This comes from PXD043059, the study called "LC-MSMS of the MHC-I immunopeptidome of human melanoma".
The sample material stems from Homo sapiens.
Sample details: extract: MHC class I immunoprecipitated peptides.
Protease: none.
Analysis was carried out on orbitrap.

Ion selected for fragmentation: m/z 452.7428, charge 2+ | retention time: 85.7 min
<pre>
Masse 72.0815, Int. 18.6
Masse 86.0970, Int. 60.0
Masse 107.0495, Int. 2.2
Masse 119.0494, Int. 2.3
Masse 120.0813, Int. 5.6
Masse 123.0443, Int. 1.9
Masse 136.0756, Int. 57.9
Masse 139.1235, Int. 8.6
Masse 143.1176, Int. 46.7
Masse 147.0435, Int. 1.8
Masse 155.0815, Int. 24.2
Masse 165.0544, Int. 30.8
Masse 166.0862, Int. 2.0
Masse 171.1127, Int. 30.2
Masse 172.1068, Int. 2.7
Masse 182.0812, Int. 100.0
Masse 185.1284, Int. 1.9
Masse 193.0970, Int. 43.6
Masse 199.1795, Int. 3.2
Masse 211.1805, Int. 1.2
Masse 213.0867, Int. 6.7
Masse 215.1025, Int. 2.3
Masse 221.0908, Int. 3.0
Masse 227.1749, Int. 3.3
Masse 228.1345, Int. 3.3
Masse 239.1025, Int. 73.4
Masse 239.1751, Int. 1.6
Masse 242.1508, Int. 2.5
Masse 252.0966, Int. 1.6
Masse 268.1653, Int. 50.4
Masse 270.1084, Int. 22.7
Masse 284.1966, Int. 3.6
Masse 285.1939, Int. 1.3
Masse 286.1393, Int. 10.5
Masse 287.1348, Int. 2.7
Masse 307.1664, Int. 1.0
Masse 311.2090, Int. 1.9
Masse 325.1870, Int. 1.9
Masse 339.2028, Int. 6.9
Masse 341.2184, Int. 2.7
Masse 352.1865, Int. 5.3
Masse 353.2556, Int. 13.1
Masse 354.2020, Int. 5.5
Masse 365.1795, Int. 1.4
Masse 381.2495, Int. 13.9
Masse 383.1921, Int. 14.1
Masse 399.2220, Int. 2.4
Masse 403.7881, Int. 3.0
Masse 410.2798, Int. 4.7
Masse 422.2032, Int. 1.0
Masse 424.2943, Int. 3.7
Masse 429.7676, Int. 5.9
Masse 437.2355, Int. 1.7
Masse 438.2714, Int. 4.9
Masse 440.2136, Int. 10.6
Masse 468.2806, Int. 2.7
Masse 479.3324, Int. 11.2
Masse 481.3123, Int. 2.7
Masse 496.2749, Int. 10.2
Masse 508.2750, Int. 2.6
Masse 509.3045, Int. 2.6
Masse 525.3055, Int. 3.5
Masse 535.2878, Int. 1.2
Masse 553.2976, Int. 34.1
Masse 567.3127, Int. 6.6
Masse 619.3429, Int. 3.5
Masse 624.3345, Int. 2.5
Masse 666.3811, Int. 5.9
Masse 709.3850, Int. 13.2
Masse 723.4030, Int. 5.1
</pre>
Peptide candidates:
#1 AVDPGLLGY	very high
Calculated mass: 903.4702 Da; Bonds covered: 7 of 8; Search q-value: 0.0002; Protein match: Atrophin-1 (ATN1, P54259); Residues: 910-918; Organism: Homo sapiens; Neutral mass: 903.471 Da
Matched peaks:
V immonium 72.0815
L/I immonium 86.0970
Y immonium 136.0756
a2 143.1176
internal PG 155.0815
b2 171.1127
y1 182.0812
internal LL-CO 199.1795
internal DP 213.0867
internal VD 215.1025
y2-H2O 221.0908
internal LL 227.1749
y2 239.1025
internal PGL 268.1653
internal DPG 270.1084
internal GLL 284.1966
b3 286.1393
internal GLLG 341.2184
y3 352.1865
b4-H2O 365.1795
internal PGLL 381.2495
b4 383.1921
b5-H2O 422.2032
internal PGLLG 438.2714
b5 440.2136
a6 525.3055
b6-H2O 535.2878
b6 553.2976
y6 619.3429
b7 666.3811
b8 723.4030